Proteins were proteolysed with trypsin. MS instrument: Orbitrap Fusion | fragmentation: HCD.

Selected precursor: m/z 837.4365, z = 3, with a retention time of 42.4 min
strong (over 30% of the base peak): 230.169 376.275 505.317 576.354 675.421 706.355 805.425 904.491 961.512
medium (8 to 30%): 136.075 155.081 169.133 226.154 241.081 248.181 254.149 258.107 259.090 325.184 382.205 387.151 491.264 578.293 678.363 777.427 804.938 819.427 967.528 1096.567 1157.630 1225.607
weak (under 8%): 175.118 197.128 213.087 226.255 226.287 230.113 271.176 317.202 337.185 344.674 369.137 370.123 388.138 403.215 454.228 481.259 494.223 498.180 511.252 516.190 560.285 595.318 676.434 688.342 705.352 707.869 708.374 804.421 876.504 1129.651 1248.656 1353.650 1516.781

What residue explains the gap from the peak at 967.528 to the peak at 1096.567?
Delta = 129.039; match: glutamate (E) (residue mass 129.043).

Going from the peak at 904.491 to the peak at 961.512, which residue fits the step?
Gap: 57.021 | Match: glycine (G) | Residue mass: 57.021

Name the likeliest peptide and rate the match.
[TMT6plex]-SSSSQVVGPVQEEEYVAEK[TMT6plex]
Chance of being right: 99%
Alternative assignments: -

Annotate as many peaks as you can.
376.275 -> y1+, 505.317 -> y2+, 576.354 -> y3+, 675.421 -> y4+, 967.528 -> y6+, 1096.567 -> y7+, 1225.607 -> y8+, 317.202 -> b1+, 491.264 -> b3+, 578.293 -> b4+, 706.355 -> b5+, 805.425 -> b6+, 904.491 -> b7+, 961.512 -> b8+, 1157.630 -> b10+, 560.285 -> b4-H2O+, 688.342 -> b5-H2O+, 678.363 -> a5+, 777.427 -> a6+, 155.081 -> int. GP, 169.133 -> int. PV-CO, 197.128 -> int. PV, 230.113 -> int. QE-CO, 241.081 -> int. EE-H2O, 254.149 -> int. VGP, 258.107 -> int. QE, 259.090 -> int. EE, 325.184 -> int. PVQ, 369.137 -> int. QEE-H2O, 382.205 -> int. GPVQ, 387.151 -> int. QEE, 454.228 -> int. PVQE, 516.190 -> int. QEEE, 136.075 -> imm(Y), 230.169 -> tag ion

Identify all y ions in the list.
y1, y2, y3, y4, y6, y7 and y8.